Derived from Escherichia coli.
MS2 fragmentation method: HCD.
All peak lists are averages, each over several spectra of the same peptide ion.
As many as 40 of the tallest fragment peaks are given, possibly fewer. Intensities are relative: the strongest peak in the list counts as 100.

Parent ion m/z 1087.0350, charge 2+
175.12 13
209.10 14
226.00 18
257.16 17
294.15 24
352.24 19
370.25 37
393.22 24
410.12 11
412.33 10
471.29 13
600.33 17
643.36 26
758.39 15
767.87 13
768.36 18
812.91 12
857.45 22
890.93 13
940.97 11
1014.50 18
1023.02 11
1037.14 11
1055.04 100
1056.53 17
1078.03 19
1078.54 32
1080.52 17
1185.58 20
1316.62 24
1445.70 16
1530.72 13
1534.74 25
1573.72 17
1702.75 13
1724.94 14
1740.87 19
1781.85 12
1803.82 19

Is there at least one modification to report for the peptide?
Yes, namely oxidation on M18.

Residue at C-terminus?
Lysine (K)

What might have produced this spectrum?
AGKITEQEAQEMVDHLVM(+15.99)K, 99%

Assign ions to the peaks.
294.15 → y2 +M(+15.99)K
393.22 → y3 +V
643.36 → y5 +HL
758.39 → y6 +D
1445.70 → y12
1573.72 → y13 +Q
1702.75 → y14 +E
1803.82 → y15 +T
1023.02 → y17^2 +KI
257.16 → b3 +AGK
370.25 → b4 +I
471.29 → b5 +T
600.33 → b6 +E
857.45 → b8 +QE
1056.53 → b10 +AQ
1185.58 → b11 +E
1316.62 → b12 +M
1530.72 → b14 +VD
890.93 → b16^2 +HL
1014.50 → y17-NH3^2
352.24 → b4-H2O
1055.04 → parent-CH4SO^2
1078.03 → parent-H2O^2
1078.54 → parent-NH3^2

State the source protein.
Formate acetyltransferase 1 (pflB, P09373), residues 294 to 312.

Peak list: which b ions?
b3, b4, b5, b6, b8, b10, b11, b12, b14 and b16.